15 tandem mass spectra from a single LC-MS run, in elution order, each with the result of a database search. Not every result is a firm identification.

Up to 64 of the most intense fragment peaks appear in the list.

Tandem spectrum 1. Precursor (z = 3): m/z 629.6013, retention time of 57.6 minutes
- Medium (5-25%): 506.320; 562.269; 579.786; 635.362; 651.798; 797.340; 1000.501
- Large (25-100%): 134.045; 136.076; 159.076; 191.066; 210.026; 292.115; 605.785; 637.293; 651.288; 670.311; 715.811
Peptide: VRIHETC[Carbamidomethyl]TSGC[Carbamidomethyl]EYTGD at M+2 [0.90]
Annotation: 136.076: immonium Y, 715.811: b12++, 191.066: y2+, 134.045: y1+, 159.076: int TG, 292.115: y3+, 651.288: b11++, 506.320: b4+, 635.362: b5+, 797.340: b13++, 562.269: b10-H2O++

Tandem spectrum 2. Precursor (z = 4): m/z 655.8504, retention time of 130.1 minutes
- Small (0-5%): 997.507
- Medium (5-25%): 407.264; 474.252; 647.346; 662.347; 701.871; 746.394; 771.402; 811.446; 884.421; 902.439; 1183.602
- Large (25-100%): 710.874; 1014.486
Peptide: LTNGTVGAGMIIAPPVLPHGSTGHHGK at M+1 [0.60]
Annotation: 710.874: y14++, 1014.486: y10+, 474.252: y14+++, 746.394: y15++, 701.871: y14-H2O++, 662.347: y13++, 407.264: int PPVL, 902.439: b10+, 771.402: b9+, 884.421: b10-H2O+, 997.507: b11-H2O+

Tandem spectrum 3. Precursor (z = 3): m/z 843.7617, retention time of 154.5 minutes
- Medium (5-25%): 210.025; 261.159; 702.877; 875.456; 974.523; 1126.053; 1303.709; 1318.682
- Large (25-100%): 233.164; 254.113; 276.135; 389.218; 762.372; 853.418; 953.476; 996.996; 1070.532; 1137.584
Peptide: IFQFSSIGEDTPDLKYKGEPTR at M+1 [0.90]
Annotation: 853.418: y15++, 996.996: y18++, 1070.532: y19++, 233.164: a2+, 953.476: y17++, 389.218: b3+, 276.135: int FQ, 1126.053: y20-NH3++, 261.159: b2+, 702.877: y12++, 1303.709: y11+

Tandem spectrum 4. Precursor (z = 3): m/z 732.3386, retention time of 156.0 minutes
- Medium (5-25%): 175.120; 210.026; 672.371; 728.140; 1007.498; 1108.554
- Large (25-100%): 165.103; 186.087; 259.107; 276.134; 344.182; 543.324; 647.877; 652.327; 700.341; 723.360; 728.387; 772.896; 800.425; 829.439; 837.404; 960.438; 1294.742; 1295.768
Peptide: FQGQYFDAETGLHYNTFR at M+1 [0.85]
Annotation: 276.134: b2+, 837.404: y6+, 700.341: y5+, 259.107: b2-NH3+, 1108.554: y9+, 175.120: y1+, 1007.498: y8+

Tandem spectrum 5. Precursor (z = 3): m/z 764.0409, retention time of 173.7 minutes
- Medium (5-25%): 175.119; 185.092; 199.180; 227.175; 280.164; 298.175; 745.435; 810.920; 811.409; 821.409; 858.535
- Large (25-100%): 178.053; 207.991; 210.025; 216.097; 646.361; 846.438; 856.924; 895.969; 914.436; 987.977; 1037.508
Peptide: SQVFDASAFLATC[Carbamidomethyl]SGRPGVYR at M+1 [0.90]
Annotation: 987.977: y18++, 216.097: b2+, 1037.508: y19++, 914.436: y17++, 856.924: y16++, 175.119: y1+, 821.409: y15++

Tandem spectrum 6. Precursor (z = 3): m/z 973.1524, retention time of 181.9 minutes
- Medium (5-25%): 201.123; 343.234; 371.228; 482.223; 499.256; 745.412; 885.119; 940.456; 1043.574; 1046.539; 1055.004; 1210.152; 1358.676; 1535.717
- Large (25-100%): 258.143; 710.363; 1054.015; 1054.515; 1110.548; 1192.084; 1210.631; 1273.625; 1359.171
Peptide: SLGLYYINLSEKPDDKQNQPGFFSR at M+1 [0.70]; alternatively SLGLYYINLSEKPEDKNNQPGFFSR at M+1 [0.15]
The evidence is split between these peptides.
Annotation (best match): 258.143: b3+, 1273.625: y21++, 1192.084: y20++, 1054.515: y18++ M+1, 1110.548: y19++, 710.363: y6+, 1359.171: y23++ M+1, 1054.015: y18++, 1535.717: y13+, 1358.676: y23++, 343.234: a4+, 371.228: b4+, 201.123: b2+, 940.456: y16++

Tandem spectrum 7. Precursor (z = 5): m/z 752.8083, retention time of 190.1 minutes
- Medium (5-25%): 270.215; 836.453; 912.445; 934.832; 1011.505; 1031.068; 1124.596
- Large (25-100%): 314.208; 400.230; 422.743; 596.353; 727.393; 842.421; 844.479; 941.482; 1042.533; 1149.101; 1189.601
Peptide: AIKYDTYGVLLPKPEVAEEVTEREALPTSELIGK at M+1 [0.30]; alternatively AIKYDTYGVLLPKPEVAEEVTEREAIPTSELIGK at M+1 [0.30]
I/L variants: identical fragment masses.
Annotation (best match): 844.479: y8+, 422.743: y8++, 1149.101: y21++, 836.453: b15-NH3++, 934.832: b25+++, 1011.505: b9+, 912.445: b8+, 1124.596: b10+

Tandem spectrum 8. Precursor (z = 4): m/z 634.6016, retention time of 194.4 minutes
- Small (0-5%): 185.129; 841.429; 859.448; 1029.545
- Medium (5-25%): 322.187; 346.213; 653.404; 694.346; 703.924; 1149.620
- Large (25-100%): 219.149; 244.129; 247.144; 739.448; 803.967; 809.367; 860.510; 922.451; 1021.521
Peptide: AIHGVFSFVAIDEDKRPVPVLPGA at M+1 [0.60]
Annotation: 244.129: y3+, 322.187: b3+, 859.448: b8+, 185.129: b2+, 841.429: b8-H2O+, 1029.545: b10+

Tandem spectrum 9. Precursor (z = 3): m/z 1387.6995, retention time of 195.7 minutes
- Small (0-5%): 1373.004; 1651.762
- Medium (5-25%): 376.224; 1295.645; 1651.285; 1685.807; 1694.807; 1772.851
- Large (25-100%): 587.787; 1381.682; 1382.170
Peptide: YLVLQGVSPAQLELVSYGEERPVATGN[Deamidated]DEQSWAQNRR [0.25]; alternatively YLVLQGVSPAQLELVSYGEERPVATGNDEQSWAQNRR at M+1 [0.10]; alternatively YLVLQGVSPAQLELVSYGEERPVATGNDEQSWAQN[Deamidated]RR [0.05]; alternatively YLVLQGVSPAQ[Deamidated]LELVSYGEERPVATGNDEQSWAQNRR [0.05]
Annotation (best match): 1382.170: y24++, 587.787: y9++, 1381.682: parent-H2O+++, 1772.851: y32++, 1694.807: y30++, 1295.645: y35+++, 1651.285: y29++, 376.224: b3+, 1685.807: y30-H2O++

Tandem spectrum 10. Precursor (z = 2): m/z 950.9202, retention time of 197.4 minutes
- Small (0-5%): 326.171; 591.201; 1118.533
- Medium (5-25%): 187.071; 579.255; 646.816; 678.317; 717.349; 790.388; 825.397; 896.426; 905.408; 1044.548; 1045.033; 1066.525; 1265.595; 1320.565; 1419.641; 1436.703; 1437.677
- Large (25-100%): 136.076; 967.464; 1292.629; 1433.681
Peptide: GEYDGSPEVAAFVGEMSR [0.99]
Annotation: 1292.629: y12+, 967.464: y9+, 136.076: immonium Y, 896.426: y8+, 579.255: y5+, 825.397: y7+, 1066.525: y10+, 187.071: b2+, 678.317: y6+, 646.816: y12++, 1419.641: y14-NH3+, 1436.703: y14+, 326.171: int PEV, 591.201: b6-H2O+

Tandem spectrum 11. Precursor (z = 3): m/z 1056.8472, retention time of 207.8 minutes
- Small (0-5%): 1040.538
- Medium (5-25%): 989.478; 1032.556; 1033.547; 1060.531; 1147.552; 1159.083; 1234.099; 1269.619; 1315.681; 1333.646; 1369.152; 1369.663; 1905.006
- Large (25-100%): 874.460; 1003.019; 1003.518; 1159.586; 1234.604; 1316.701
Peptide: STIEAQAGSEDLRSLYADLSADPSDTVSLR at M+1 [0.45]; alternatively STLEAQAGSEDLRSLYADLSADPSDTVSLR at M+1 [0.45]
I/L variants: identical fragment masses.
Annotation (best match): 874.460: y8+, 1234.604: y23++ M+1, 1147.552: y11+, 989.478: y9+, 1234.099: y23++, 1369.663: y26++ M+1, 1269.619: y24++, 1333.646: y25++, 1369.152: y26++, 1060.531: y10+

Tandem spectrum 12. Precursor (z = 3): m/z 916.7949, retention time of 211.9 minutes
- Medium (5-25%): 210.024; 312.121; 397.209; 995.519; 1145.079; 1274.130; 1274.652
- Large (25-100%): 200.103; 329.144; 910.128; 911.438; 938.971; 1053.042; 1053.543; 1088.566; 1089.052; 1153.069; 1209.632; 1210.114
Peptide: QAEIEADIQALYAERPALAMVNSDK at M+2 [0.90]
Annotation: 910.128: parent-H2O+++, 1153.069: y21++, 1088.566: y20++, 329.144: b3+, 1053.543: y19++ M+1, 938.971: y17++, 1209.632: y22++, 1053.042: y19++, 200.103: b2+, 312.121: b3-NH3+, 1274.130: y23++, 995.519: y18++

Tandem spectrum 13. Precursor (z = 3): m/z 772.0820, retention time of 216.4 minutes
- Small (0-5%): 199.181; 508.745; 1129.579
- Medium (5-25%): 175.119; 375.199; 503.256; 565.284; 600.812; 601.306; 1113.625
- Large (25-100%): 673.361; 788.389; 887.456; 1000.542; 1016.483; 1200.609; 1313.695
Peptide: KVGTTGEEVDLALLVDGLQAER at M+1 [0.65]; alternatively KVGTTGEDIDLALLVDGLQAER at M+1 [0.25]
The evidence is split between these peptides.
Annotation (best match): 887.456: y8+, 788.389: y7+, 1200.609: b12+, 1000.542: y9+, 1016.483: b10+, 1313.695: b13+, 600.812: b12++, 503.256: y4+, 175.119: y1+, 1113.625: y10+, 375.199: y3+, 1129.579: b11+, 508.745: b10++

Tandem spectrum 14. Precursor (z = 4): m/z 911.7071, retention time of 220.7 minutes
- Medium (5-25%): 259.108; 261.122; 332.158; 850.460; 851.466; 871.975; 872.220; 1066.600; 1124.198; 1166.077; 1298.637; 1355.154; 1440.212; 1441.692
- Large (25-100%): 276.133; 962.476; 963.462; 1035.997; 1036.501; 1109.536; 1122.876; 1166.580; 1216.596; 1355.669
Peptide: FQPYAGVGINYTLFFDEDLSSARKEQGFSNLK at M+2 [0.90]
Annotation: 1109.536: y19++, 1036.501: y18++ M+1, 276.133: b2+, 1166.580: y20++ M+1, 1035.997: y18++, 1216.596: y21++, 1122.876: y30+++, 962.476: y17++, 1440.212: y25++, 1166.077: y20++, 1355.154: y23++, 332.158: int PYA, 261.122: int PY, 259.108: b2-NH3+

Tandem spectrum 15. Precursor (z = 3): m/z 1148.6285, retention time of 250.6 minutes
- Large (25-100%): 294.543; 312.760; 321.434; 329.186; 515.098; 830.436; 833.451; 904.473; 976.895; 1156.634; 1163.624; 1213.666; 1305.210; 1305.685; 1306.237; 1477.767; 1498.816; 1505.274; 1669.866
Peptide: YTGKGNLVAVISDGTAILGLGDLGPLASKPVMEGK at M+2 [0.60]
Annotation: 1213.666: y12+, 1156.634: y11+, 833.451: b8+, 1163.624: y24++, 1498.816: y15+, 1305.210: y27++, 904.473: b9+

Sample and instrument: Organism(s): Pseudomonas putida KT2440. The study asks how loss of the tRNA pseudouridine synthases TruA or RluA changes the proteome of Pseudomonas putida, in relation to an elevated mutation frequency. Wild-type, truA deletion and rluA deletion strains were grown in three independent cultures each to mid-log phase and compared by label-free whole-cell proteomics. Sample conditions: strain: PaW85 (KT2440 isogenic); material: whole cells; genotype: truA deletion; medium: M9 glucose + casamino acids; time: mid-log phase. The sample was digested using trypsin. Source instrument: LTQ Orbitrap XL.